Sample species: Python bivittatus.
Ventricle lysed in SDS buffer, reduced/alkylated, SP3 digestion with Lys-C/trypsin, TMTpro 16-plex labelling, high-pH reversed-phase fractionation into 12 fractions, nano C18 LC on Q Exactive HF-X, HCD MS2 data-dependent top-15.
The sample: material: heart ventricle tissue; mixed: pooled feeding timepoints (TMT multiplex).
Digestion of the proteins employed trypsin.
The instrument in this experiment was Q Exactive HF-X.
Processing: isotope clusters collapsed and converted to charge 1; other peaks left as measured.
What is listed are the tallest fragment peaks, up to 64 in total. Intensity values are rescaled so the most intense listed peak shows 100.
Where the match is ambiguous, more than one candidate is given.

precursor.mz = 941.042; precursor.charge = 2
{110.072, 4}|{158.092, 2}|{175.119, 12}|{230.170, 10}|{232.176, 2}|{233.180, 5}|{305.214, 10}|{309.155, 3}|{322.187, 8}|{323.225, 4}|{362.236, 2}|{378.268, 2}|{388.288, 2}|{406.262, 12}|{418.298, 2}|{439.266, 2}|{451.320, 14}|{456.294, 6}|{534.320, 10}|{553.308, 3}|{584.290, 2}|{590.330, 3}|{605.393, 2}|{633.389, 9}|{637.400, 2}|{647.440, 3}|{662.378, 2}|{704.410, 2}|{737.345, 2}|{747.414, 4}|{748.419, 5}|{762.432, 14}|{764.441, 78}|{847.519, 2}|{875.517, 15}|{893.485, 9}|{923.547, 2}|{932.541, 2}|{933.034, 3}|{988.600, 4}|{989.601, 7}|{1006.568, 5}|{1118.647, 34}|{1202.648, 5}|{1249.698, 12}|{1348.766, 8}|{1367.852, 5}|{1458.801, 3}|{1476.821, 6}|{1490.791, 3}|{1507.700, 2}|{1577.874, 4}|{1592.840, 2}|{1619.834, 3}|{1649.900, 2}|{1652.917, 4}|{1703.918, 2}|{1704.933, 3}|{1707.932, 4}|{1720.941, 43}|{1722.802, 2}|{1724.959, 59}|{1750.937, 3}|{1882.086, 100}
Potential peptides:
  (tmtpro)-TQVELIEPPNPAIR 99%
Modifications: a TMTpro tag on the N-terminus | Molecular formula: C78[13C]7H142N20[15N]2O25 | Theoretical neutral mass: 1880.0692 Da | Bonds covered: 9 of 13 | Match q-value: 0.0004 | Protein: Glycogen [starch] synthase (GYS1, A0A9F2R4E9) | Location: 75-88 | Species: Python bivittatus | Precursor neutral mass: 1880.069 Da
Fragment annotation: y1-NH3+ (158.09) | y1+ (175.12) | whole tag (305.21) | internal-PPN (309.16) | a1+ (378.27) | b1+ (406.26) | y4-NH3+ (439.27) | y4+ (456.29) | b2+ (534.32) | y5-NH3+ (553.31) | internal-PPNPAI (590.33) | a3+ (605.39) | b3+ (633.39) | y7-NH3+ (747.41) | b4+ (762.43) | y7+ (764.44) | a5+ (847.52) | b5+ (875.52) | y8+ (893.49) | b6+ (988.60) | y9+ (1006.57) | y13-NH3+ (1458.80)